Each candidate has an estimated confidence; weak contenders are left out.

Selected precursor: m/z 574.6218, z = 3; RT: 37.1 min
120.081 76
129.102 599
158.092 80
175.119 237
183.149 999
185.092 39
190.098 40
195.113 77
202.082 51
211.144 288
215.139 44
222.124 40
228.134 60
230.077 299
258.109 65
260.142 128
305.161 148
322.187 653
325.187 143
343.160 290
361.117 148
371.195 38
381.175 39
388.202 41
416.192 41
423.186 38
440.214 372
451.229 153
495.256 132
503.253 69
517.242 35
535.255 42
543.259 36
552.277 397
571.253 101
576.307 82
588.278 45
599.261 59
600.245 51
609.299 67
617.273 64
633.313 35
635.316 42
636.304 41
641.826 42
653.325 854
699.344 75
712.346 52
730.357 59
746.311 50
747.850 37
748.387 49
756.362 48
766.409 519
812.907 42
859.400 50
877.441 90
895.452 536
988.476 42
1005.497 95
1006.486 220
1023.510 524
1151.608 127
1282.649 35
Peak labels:
175.119: y1 +R
322.187: y2 +F
451.229: y3 +E
552.277: y4 +T
653.325: y5 +T
766.409: y6 +L
895.452: y7 +E
1023.510: y8 +Q
1151.608: y9 +K
576.307: y9++
1282.649: y10 +M
641.826: y10++
756.362: y12++ +ND
812.907: y13++ +L
211.144: b2 +PL
325.187: b3 +N
440.214: b4 +D
571.253: b5 +M
699.344: b6 +K
158.092: y1-NH3
305.161: y2-NH3
535.255: y4-NH3
635.316: y5-H2O
636.304: y5-NH3
877.441: y7-H2O
1005.497: y8-H2O
1006.486: y8-NH3
503.253: y8-H2O++
633.313: y10-NH3++
747.850: y12-NH3++
423.186: b4-NH3
183.149: a2
543.259: a5
202.082: internal ND-CO
215.139: internal LT
228.134: internal LN
230.077: internal ND
258.109: internal QE
260.142: internal MK
343.160: internal LND
361.117: internal NDM
371.195: internal QEL
388.202: internal MKQ
517.242: internal MKQE
120.081: F immonium
Hits: {"PLNDMKQELTTEFR": "99%"}
Modifications: none
Elemental formula: C74H120N20O25S
Calculated monoisotopic mass: 1720.8454 Da
Mass error: -1.1 ppm
Explained intensity: 84%
Bond coverage: 13 of 13
Precursor neutral mass: 1720.844 Da
Stretches of unproven order: none

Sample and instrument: The sample: run type: standard. Fragmentation used: HCD. The peptides are synthetic standards.